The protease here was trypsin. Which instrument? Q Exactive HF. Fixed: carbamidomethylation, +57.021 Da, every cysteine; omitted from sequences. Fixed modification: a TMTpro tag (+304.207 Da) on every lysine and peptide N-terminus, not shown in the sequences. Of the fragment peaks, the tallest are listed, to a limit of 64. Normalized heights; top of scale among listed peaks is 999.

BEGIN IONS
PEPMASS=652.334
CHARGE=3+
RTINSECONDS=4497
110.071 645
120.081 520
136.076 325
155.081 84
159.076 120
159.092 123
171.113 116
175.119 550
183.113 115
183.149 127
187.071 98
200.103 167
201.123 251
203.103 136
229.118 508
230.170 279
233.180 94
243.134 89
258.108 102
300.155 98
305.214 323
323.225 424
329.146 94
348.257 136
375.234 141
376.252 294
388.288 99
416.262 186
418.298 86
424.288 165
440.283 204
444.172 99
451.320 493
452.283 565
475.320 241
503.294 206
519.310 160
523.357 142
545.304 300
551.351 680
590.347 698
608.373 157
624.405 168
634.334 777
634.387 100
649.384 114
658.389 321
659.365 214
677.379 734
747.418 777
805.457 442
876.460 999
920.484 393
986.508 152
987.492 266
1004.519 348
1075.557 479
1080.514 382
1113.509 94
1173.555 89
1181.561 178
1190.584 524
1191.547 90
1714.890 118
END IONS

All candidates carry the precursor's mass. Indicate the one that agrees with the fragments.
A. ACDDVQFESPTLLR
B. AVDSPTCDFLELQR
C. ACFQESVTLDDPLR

AVDSPTCDFLELQR (B). The b and y ion matches total 2 for A, 12 for B and 2 for C.

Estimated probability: 99%
What each peak is: imm F (120.081) | y1 (175.119) | cleaved tag (305.214) | a1 (348.257) | b1 (376.252) | y3 (416.262) | b2 (475.320) | y4 (545.304) | b3 (590.347) | a4 (649.384) | y5 (658.389) | b4-H2O (659.365) | b4 (677.379) | y6 (805.457) | y7 (920.484) | y8 (1080.514) | y9 (1181.561)